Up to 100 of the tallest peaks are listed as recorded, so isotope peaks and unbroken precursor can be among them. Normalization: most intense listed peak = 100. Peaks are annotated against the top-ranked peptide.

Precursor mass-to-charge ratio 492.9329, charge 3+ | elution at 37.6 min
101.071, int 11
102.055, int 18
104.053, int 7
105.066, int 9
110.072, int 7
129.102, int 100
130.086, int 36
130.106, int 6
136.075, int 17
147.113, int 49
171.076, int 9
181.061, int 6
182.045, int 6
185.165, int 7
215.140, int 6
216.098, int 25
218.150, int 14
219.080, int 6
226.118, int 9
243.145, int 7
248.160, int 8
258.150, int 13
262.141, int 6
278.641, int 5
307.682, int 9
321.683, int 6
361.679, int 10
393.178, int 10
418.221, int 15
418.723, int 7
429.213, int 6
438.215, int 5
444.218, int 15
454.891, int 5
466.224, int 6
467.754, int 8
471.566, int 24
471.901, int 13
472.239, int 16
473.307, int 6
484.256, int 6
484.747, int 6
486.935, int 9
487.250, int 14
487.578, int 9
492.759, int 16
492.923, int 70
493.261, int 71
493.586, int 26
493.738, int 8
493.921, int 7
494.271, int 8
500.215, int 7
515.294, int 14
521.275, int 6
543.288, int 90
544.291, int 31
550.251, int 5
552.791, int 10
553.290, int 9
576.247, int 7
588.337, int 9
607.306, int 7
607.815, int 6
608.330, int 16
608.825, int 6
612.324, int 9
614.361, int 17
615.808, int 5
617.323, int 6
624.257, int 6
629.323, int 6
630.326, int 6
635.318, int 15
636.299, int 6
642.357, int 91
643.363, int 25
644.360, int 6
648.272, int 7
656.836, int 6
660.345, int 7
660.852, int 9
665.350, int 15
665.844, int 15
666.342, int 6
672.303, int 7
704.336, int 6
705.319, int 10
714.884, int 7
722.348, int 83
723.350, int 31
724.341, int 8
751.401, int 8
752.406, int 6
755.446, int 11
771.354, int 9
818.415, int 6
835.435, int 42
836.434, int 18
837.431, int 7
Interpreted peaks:
  129.102 y1-H2O+
  642.357 b6+
  543.288 b5+
  722.348 y6+
  147.113 y1+
  835.435 y7+
  130.086 y1-NH3+
  544.291 b5+ M+1
  723.350 y6+ M+1
  643.363 b6+ M+1
  836.434 y7+ M+1
  102.055 a1+
  614.361 a6+
  608.330 b11++
  635.318 y5+
  665.844 b12++
  418.221 y7++
  444.218 b4+
  515.294 a5+
  755.446 b7+
  393.178 y3+
  361.679 y6++
  705.319 y6-NH3+
  486.935 precursor-H2O+++
  467.754 y8++
  104.053 M immonium
  243.145 int NK
  418.723 y7++ M+1
  837.431 y7+ M+2
  130.106 y1-H2O+ M+1
  321.683 b6++
  666.342 b12++ M+1
  521.275 y4+
  704.336 y6-H2O+
  818.415 y7-NH3+
  656.836 b12-H2O++
  644.360 b6+ M+2
  262.141 y2+
Shortlist:
1. ERTGVVLSNKMDK (99%)
Mods: none
Molecular formula: C61H109N19O21S
Theoretical neutral mass: 1475.7766 Da
Intensity explained: 56%
Bonds covered: 9 of 12
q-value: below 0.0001
Protein: Small ribosomal subunit protein uS17 (rpsQ, A0A3E4NMX8)
Location: 13-25
Protein's organism: Bacteroides xylanisolvens
Order taken from the database: E1-G4

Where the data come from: Proteins were proteolysed with trypsin. Note that the data were acquired on Orbitrap Exploris 480 with HCD fragmentation.